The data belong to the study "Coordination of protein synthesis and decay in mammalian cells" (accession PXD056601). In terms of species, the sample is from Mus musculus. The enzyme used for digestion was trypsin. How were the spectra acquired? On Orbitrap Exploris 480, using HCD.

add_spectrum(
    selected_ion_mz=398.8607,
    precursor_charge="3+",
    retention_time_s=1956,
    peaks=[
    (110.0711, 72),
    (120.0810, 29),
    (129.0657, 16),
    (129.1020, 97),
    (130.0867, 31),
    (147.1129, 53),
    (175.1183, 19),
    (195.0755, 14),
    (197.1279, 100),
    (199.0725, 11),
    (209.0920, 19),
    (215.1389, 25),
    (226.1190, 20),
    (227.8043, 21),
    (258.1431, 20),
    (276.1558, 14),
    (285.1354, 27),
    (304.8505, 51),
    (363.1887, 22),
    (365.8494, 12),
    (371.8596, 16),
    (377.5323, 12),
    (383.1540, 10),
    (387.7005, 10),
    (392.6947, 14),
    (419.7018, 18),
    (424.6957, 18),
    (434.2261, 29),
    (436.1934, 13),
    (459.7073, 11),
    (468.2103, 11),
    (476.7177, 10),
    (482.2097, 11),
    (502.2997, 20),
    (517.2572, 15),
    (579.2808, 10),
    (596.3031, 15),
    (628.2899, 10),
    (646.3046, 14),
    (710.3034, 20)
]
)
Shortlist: {"ELNKEM[Oxidation]ASEK": "confident, 99%"}
PTMs: oxidation on M6
Formula: C48H83N13O20S
Calculated mass: 1193.5598 Da
Mass error: +0.4 ppm
Matched intensity: 41%
Bond coverage: 7 of 9
Source protein: Ribosome-binding protein 1 (Rrbp1, Q99PL5)
Stretches of unproven order: E1-L2, E5-M6
Matched peaks: 129.1020 y1-H2O, 130.0867 y1-NH3, 147.1129 y1, 215.1389 a2, 258.1431 y2-H2O, 276.1558 y2, 363.1887 y3, 387.7005 y7-CH4SO 2+, 419.7018 y7 2+, 434.2261 y4, 468.2103 y8-NH3 2+, 476.7177 y8 2+, 596.3031 b5-H2O, 646.3046 y6-CH4SO, 710.3034 y6